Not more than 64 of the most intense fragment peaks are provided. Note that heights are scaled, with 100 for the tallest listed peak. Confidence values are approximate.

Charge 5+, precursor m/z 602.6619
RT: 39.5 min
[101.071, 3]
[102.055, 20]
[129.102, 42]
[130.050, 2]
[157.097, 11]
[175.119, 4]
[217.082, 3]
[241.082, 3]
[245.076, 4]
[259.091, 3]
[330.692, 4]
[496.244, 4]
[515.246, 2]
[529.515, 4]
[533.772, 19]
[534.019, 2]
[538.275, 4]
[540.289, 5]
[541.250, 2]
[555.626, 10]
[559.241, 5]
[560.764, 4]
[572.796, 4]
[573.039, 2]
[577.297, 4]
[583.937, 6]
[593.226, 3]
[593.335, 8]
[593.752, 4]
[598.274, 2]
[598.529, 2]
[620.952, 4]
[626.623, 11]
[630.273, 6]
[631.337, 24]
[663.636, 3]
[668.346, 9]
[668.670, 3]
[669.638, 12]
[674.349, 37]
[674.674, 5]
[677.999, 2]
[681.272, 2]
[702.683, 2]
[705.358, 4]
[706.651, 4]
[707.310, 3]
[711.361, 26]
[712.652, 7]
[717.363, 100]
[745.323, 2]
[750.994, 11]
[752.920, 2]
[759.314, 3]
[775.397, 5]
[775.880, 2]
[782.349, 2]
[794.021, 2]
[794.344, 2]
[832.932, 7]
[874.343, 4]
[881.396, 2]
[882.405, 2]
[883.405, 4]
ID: KQEEDEDEEQQRESEESEDSELRR (confidence 99%)
Modifications: none
Calculated monoisotopic mass: 3008.2715 Da
Share of listed intensity explained: 20%
Bond coverage: 12 of 23
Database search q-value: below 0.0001
Precursor neutral mass: 3008.273 Da
Order taken from the database: K1-E4, R12-E15, S17-D19, S20-R23
Assignments: y1 175.12 | y5²⁺ 330.69 | y8²⁺ 496.24 | y9²⁺ 560.76 | y13³⁺ 541.25 | y14³⁺ 583.94 | y15³⁺ 626.62 | y16³⁺ 669.64 | y17³⁺ 712.65 | y18³⁺ 750.99 | b4 515.25 | b5 630.27 | b6 759.31 | b7 874.34 | Imm-Q 101.07 | Imm-E 102.06

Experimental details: Conditions of this sample: material: tempeh; extract: SDS lysate, S-Trap tryptic peptides. The proteins were cleaved with trypsin. Instrument and fragmentation method: Orbitrap Exploris 480, HCD.